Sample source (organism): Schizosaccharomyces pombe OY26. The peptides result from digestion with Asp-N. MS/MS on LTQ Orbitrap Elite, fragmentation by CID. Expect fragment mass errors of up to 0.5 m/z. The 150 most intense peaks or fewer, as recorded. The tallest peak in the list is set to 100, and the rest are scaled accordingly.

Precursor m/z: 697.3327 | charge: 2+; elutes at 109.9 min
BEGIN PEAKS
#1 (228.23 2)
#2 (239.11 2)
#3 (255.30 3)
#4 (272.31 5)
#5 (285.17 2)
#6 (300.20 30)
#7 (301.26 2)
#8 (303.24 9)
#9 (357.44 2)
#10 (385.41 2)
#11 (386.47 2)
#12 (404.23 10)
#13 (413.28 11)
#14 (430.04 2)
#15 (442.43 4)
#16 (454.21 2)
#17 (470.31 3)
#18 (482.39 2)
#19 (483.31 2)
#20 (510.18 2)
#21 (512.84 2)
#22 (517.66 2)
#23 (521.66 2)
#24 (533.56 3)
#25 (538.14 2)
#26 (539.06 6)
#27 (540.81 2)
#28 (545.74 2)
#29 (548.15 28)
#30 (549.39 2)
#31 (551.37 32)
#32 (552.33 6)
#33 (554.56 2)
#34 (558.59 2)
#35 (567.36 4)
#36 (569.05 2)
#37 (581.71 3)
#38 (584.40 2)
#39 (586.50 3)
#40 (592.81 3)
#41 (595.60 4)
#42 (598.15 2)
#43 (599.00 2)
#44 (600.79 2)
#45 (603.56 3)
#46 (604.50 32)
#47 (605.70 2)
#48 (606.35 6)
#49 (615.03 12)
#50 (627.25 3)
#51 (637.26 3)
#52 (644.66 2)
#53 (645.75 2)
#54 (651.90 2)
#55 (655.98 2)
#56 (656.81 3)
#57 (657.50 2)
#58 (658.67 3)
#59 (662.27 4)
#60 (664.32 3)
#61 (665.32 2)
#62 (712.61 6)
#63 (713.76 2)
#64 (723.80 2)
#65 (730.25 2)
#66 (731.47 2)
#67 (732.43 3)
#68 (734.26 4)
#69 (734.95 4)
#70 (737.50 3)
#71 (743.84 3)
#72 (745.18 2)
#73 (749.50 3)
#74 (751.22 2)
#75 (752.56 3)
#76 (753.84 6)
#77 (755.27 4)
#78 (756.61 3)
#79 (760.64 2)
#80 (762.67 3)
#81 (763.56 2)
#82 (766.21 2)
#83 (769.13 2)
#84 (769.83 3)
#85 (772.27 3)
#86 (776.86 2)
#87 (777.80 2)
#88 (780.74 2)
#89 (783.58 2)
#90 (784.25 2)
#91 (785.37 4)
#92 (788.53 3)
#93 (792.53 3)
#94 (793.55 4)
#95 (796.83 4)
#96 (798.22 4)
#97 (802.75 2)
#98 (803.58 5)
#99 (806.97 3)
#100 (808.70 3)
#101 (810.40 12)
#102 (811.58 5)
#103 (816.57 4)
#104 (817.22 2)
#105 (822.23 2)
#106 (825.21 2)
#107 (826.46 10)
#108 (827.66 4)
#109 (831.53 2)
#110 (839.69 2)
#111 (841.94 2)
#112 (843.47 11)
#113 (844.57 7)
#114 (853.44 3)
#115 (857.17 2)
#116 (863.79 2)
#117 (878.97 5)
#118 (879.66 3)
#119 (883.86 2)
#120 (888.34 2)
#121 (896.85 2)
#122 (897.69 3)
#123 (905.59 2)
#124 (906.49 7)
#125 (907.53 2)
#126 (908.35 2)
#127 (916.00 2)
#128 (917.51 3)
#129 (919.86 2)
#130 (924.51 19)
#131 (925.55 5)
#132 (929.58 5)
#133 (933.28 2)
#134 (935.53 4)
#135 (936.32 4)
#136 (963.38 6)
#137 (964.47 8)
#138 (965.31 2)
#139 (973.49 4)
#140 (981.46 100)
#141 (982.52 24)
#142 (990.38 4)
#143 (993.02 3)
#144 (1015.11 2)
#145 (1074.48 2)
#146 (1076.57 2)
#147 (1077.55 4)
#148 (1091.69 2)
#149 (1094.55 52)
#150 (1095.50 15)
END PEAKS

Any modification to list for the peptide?
None to report.

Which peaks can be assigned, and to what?
300.20 -> b3; 303.24 -> y2; 404.23 -> y3; 413.28 -> b4; 470.31 -> b5; 548.15 -> y9++; 551.37 -> y4; 552.33 -> y4 13C; 567.36 -> b6-NH3; 584.40 -> b6; 604.50 -> y10++; 615.03 -> b11++; 664.32 -> y5-H2O; 810.40 -> y6; 811.58 -> y6 13C; 826.46 -> b8-NH3; 827.66 -> b8-NH3 13C; 843.47 -> b8; 844.57 -> b8 13C; 924.51 -> y7; 925.55 -> y7 13C; 964.47 -> y8-NH3; 965.31 -> y8-NH3 13C; 973.49 -> b9-NH3; 981.46 -> y8; 982.52 -> y8 13C; 1077.55 -> y9-NH3; 1094.55 -> y9; 1095.50 -> y9 13C

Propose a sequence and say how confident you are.
1. DAILGNQMFTHF (99%)

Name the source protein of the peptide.
Probable clathrin heavy chain (chc1, Q10161), residues 594 to 605.

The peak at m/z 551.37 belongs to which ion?
The peak at m/z 551.37 is the ion y4, which here means the last 4 residues (FTHF), charge 1+.

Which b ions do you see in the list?
b3, b4, b5, b6, b8 and b11.

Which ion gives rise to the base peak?
The signal at m/z 981.46 is annotated y8: the last 8 residues (GNQMFTHF), charge 1+.